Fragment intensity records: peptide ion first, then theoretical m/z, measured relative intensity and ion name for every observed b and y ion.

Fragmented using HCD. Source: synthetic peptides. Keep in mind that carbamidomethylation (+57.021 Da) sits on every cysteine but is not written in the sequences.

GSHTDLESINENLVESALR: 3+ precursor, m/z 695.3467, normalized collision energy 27
175.1190 72 y1
282.1197 17 b3
288.2030 57 y2
337.6952 27 y6(2+)
359.2401 77 y3
383.1674 19 b4
394.2372 9 y7(2+)
414.1801 43 b8(2+)
446.2722 249 y4
451.2587 8 y8(2+)
470.7222 26 b9(2+)
498.1943 39 b5
515.7800 10 y9(2+)
527.7437 49 b10(2+)
572.8015 19 y10(2+)
575.3148 869 y5
592.2650 147 b11(2+)
611.2784 79 b6
649.2864 128 b12(2+)
674.3832 999 y6
705.8284 228 b13(2+)
740.3210 170 b7
755.3626 18 b14(2+)
787.4672 215 y7
827.3530 257 b8
901.5101 275 y8
940.4371 168 b9
1030.5527 101 y9
1054.4800 96 b10
1144.5957 156 y10
1183.5226 63 b11
1297.5656 77 b12
1410.6495 32 b13

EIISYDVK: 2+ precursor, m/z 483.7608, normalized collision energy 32
147.1128 152 y1
243.1339 134 b2
246.1812 448 y2
356.2180 6 b3
361.2082 168 y3
362.6974 22 y6(2+)
524.2715 202 y4
611.3035 999 y5
724.3876 504 y6
837.4716 12 y7

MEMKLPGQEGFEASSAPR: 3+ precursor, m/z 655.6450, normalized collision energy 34
172.1080 51 y3(2+)
175.1190 325 y1
261.0904 481 b2
272.1717 210 y2
343.2088 134 y3
430.2408 293 y4
517.2729 656 y5
520.2258 95 b4
588.3100 999 y6
633.3099 300 b5
666.8126 133 y13(2+)
717.3526 677 y7
723.3546 38 y14(2+)
787.3841 94 b7
864.4210 191 y8
915.4427 88 b8
917.4436 48 y17(2+)
921.4424 355 y9
1050.4851 225 y10
1101.5067 91 b10
1235.5651 53 y12
1332.6179 199 y13

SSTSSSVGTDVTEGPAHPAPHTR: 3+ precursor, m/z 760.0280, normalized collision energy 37
175.0713 118 b2
175.1190 122 y1
276.1190 15 b3
276.1666 27 y2
408.2172 21 y7(2+)
510.2783 328 y4
520.7728 185 y10(2+)
581.3154 70 y5
585.2941 62 y11(2+)
635.8180 116 y12(2+)
678.3682 999 y6
685.3522 96 y13(2+)
742.8657 28 y14(2+)
793.3895 69 y15(2+)
815.4271 175 y7
821.9003 288 y16(2+)
871.4344 77 y17(2+)
886.4642 18 y8
914.9504 52 y18(2+)
983.5170 208 y9
1040.5385 344 y10
1169.5811 111 y11
1270.6287 175 y12
1369.6971 18 y13

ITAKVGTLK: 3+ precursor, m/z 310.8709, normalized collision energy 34
147.1128 718 y1
215.1390 67 b2
260.1969 384 y2
323.2183 145 y6(2+)
358.7369 105 y7(2+)
361.2445 159 y3
409.2607 64 y8(2+)
418.2660 701 y4
517.3344 999 y5
570.3610 36 b6
645.4294 470 y6
671.4086 16 b7
716.4665 139 y7

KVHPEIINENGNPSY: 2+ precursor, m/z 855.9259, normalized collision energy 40
182.0812 234 y1
228.1707 74 b2
269.1132 720 y2
365.2296 658 b3
366.1660 999 y3
462.2823 15 b4
530.7929 23 b9(2+)
591.3250 154 b5
616.3251 17 b11(2+)
704.4090 253 b6
817.4930 142 b7
931.5359 130 b8
1060.5786 61 b9
1174.6215 35 b10
1231.6429 25 b11
1345.6859 52 b12

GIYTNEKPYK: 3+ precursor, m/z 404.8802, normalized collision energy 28
147.1128 140 y1
171.1128 164 b2
204.1181 10 y3(2+)
310.1761 45 y2
389.7083 88 y6(2+)
407.2289 266 y3
435.2238 9 b4
440.2322 370 y7(2+)
521.7639 999 y8(2+)
535.3239 99 y4
664.3665 77 y5
778.4094 334 y6
879.4570 174 y7

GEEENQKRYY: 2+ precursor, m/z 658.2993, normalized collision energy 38
182.0812 106 y1
187.0713 999 b2
316.1139 204 b3
345.1445 142 y2
379.2032 50 y5(2+)
436.2247 93 y6(2+)
445.1565 49 b4
486.2307 98 b8(2+)
500.7460 113 y7(2+)
501.2456 564 y3
565.2673 192 y8(2+)
567.7623 51 b9(2+)
629.3406 473 y4
629.7886 37 y9(2+)
757.3992 410 y5
871.4421 789 y6
971.4541 63 b8
1000.4847 547 y7
1129.5272 522 y8